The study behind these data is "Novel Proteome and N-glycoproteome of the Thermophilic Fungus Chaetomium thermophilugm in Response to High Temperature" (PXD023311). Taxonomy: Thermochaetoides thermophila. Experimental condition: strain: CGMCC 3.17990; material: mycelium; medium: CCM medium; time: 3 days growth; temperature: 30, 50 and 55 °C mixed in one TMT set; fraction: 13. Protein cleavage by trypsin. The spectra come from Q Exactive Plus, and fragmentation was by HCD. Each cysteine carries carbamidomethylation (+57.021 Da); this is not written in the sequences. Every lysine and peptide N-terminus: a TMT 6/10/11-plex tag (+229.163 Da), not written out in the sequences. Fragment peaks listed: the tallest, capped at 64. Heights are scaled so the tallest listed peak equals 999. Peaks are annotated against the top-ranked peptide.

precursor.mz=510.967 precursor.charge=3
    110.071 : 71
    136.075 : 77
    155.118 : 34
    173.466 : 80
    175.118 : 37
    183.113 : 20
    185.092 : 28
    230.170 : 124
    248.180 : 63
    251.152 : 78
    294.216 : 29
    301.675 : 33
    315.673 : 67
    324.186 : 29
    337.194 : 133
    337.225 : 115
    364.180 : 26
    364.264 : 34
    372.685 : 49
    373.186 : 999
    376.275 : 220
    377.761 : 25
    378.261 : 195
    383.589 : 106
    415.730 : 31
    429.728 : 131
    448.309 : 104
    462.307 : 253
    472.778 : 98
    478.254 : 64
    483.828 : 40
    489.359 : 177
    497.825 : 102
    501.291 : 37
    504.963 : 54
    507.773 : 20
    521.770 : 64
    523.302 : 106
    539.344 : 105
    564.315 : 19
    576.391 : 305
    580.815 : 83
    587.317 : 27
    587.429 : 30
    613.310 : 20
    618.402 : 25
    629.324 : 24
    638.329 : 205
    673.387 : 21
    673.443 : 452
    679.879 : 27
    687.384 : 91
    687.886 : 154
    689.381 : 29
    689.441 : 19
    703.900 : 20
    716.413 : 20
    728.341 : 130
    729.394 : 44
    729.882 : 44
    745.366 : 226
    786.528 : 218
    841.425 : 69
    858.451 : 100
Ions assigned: 376.275 y1, 489.359 y2, 576.391 y3, 673.443 y4, 337.225 y4^2, 786.528 y5, 251.152 b2^2, 315.673 b3^2, 745.366 b4, 373.186 b4^2, 858.451 b5, 429.728 b5^2, 478.254 b6^2, 521.770 b7^2, 564.315 y8-18^2, 613.310 b3-17, 728.341 b4-17, 364.180 b4-18^2, 841.425 b5-17, 504.963 precursor-18^3, 185.092 int PS, 230.170 intact tag
Leading candidate: RDEDLPSLK, very strong
Molecular formula: C61[13C]8H117N15[15N]2O21 | Calculated mass: 1529.8819 Da | Share of listed intensity explained: 57% | Bonds covered: 7 of 8 | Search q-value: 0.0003 | Protein: HMG box domain-containing protein (CTHT_0009550, G0S0C7) | Position in protein: 154-162 | Order taken from the database: R1-D2